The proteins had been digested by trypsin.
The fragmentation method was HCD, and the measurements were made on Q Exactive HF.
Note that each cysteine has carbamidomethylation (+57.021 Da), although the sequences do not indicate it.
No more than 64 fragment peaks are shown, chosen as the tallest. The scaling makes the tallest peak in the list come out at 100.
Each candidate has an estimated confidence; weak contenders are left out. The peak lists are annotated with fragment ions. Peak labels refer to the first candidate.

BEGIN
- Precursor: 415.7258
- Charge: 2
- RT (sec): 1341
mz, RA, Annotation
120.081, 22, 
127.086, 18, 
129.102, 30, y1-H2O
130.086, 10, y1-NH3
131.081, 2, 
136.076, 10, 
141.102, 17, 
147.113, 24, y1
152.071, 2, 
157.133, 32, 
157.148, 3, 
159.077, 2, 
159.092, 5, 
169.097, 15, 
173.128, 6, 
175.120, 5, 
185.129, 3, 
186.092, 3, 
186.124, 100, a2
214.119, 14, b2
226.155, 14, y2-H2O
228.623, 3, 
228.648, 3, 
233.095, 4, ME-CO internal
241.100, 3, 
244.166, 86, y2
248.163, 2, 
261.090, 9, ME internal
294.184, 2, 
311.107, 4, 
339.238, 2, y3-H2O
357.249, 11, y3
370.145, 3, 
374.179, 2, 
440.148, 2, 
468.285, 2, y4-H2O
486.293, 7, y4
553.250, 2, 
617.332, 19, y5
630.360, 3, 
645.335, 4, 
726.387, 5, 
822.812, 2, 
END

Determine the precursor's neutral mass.
829.437 Da = 2 × (m/z − 1.00728).

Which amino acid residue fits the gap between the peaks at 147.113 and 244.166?
Subtraction gives 97.053, which matches the residue mass of proline (P) (97.053).

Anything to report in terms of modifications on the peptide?
No, none.

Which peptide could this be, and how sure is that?
NVMELPK (firm)

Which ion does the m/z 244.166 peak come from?
What appears at m/z 244.166 is y2, namely the last 2 residues (PK), charge 1+.

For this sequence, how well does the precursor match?
Against the calculated m/z of 415.7257, the error is +0.3 ppm.

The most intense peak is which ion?
m/z: 186.124 | Ion: a2 | Description: the first 2 residues (NV), charge 1+, minus CO

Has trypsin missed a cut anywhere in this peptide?
It has none.